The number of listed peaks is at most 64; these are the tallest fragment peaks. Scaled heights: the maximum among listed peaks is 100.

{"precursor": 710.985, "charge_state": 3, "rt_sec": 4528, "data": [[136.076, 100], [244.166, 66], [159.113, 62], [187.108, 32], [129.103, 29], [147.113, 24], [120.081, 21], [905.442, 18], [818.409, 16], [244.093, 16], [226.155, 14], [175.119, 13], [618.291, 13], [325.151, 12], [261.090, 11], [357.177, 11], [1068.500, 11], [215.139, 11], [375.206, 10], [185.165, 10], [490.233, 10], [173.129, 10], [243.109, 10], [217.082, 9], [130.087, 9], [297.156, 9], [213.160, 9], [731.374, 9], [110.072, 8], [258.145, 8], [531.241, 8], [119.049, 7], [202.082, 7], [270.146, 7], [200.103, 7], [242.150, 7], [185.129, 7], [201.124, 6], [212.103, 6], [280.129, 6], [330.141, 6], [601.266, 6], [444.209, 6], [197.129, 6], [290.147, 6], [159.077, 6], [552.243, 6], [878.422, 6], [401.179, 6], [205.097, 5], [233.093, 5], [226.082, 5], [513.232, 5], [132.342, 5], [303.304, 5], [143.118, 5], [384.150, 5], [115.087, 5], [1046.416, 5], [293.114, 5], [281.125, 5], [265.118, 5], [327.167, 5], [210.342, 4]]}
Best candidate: SVASNQSEMEYSSLQDMPK
P(correct): 99%
Other contenders: none found
Mods: none
Molecular formula: C87H139N23O35S2
Monoisotopic mass: 2129.9245 Da
Share of listed intensity explained: 72%
Bond coverage: 11 of 18
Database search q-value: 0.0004
Protein: Cell cycle and apoptosis regulator protein 2 (Ccar2, Q8VDP4)
Position in protein: 674-692
Species: Mus musculus
Ions assigned: 129.103 = y(1)-H2O, 130.087 = y(1)-NH3, 136.076 = imm(Y), 147.113 = y(1), 159.077 = internal AS, 159.113 = a(2), 173.129 = internal SL-CO, 187.108 = b(2), 201.124 = internal SL, 202.082 = internal SN, 217.082 = internal SE, 226.155 = y(2)-H2O, 242.150 = internal LQ, 243.109 = internal NQ, 244.093 = internal QD, 244.166 = y(2), 258.145 = b(3), 261.090 = internal EM, 265.118 = internal EY-CO, 293.114 = internal EY, 327.167 = b(4)-H2O, 330.141 = internal SNQ, 357.177 = internal LQD, 375.206 = y(3), 401.179 = internal ASNQ, 444.209 = internal SLQD, 490.233 = y(4), 601.266 = y(5)-NH3, 618.291 = y(5), 731.374 = y(6), 818.409 = y(7), 905.442 = y(8), 1046.416 = b(10)-NH3, 1068.500 = y(9)

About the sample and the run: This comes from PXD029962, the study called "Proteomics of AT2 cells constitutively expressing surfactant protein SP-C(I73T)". The sample was taken from Mus musculus. The sample: strain: C57BL/6J; material: isolated lung alveolar type 2 cells; genotype: wild type (WT/CreERT). Digestion of the proteins employed trypsin. MS/MS on Q Exactive HF, fragmentation by HCD.